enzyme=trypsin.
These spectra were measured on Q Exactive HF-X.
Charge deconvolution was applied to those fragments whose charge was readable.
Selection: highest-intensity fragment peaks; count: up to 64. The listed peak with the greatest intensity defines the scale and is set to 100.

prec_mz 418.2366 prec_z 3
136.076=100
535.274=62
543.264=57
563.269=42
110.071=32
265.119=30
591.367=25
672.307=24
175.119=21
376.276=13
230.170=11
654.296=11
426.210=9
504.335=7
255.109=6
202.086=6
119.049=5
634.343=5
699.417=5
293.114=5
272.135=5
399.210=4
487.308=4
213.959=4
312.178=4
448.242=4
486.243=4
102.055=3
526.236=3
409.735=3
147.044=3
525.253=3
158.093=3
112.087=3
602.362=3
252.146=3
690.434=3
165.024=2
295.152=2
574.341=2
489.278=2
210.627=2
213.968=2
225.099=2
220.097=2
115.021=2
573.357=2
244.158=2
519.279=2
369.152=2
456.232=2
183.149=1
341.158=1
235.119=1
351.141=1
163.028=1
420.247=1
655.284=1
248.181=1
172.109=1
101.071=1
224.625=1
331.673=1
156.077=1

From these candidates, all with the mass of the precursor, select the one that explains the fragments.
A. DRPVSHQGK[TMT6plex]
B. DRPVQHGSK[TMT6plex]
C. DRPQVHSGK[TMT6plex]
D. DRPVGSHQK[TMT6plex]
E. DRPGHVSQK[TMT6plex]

Candidate E.

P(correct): 99%
Assigned peaks: 376.276: y1; 504.335: y2; 591.367: y3; 690.434: y4; 272.135: b2; 426.210: b4; 563.269: b5; 331.673: b6++; 487.308: y2-NH3; 244.158: y2-NH3++; 573.357: y3-H2O; 574.341: y3-NH3; 255.109: b2-NH3; 535.274: a5; 448.242: int RPGH; 101.071: Q immonium; 110.071: H immonium; 112.087: R-NH3 immonium; 230.170: whole tag